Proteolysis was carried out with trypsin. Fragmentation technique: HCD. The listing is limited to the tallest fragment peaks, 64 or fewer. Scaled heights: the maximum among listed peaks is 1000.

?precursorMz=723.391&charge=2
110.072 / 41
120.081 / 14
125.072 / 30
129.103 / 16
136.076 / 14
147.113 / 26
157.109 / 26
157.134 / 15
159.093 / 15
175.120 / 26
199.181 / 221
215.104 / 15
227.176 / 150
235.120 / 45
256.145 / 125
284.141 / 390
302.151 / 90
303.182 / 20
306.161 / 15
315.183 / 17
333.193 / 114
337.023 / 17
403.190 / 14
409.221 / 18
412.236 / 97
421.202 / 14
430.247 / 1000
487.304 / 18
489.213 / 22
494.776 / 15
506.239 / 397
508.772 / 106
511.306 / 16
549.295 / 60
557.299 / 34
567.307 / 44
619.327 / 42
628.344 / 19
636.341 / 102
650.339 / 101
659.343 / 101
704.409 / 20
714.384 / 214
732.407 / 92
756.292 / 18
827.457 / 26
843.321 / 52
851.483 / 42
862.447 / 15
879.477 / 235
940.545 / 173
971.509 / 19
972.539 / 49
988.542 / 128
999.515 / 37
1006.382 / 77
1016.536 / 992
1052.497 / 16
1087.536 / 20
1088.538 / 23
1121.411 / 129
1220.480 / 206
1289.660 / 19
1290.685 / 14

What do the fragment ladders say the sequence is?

The 2+ precursor ion, m/z 723.391, has neutral mass 1444.767 Da.

Start at 19.018 (water plus a proton) and follow the y series from the C-terminus:
y1 147.113: +128.095 = K
y2 333.193: +186.080 = W
y3 430.247: +97.054 = P
y4 567.307: +137.060 = H
y6 827.457: +260.150 = a gap consistent with F + L/I
y7 940.545: +113.088 = L/I
Remainder from the last y ion to MH+: 505.23 = unidentified residues

Beginning at a proton (1.007), read the b ions from the N-terminus:
b ion 506.239: +505.232 = unidentified residues
b ion 619.327: +113.088 = L/I
b ion 732.407: +113.080 = L/I
b ion 879.477: +147.070 = F
b ion 1016.536: +137.059 = H
MH+ - H2O - last b ion: 411.23 = unidentified residues

Partial sequence: <505.232>LLFHPWK. L = Leu or Ile.

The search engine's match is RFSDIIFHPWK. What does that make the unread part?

- RFSD: calculated 505.228, observed 505.232
Whole peptide: calculated 1444.762 Da, measured 1444.767.

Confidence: 99%
Peaks accounted for: imm(H) at 110.072; imm(F) at 120.081; y1-H2O at 129.103; y1 at 147.113; imm(W) at 159.093; int II-CO at 199.181; int II at 227.176; int HP at 235.120; int PW-CO at 256.145; int PW at 284.141; y2-H2O at 315.183; y2 at 333.193; y3-H2O at 412.236; int HPW at 421.202; y3 at 430.247; b4-NH3 at 489.213; b4 at 506.239; b8++ at 508.772; int IIFH at 511.306; y4-H2O at 549.295; b9++ at 557.299; y4 at 567.307; b5 at 619.327; y10-H2O++ at 636.341; b10++ at 650.339; a6 at 704.409; b6 at 732.407; y6 at 827.457; a7 at 851.483; b7-NH3 at 862.447; b7 at 879.477; y7 at 940.545; a8 at 988.542; b8-NH3 at 999.515; b8 at 1016.536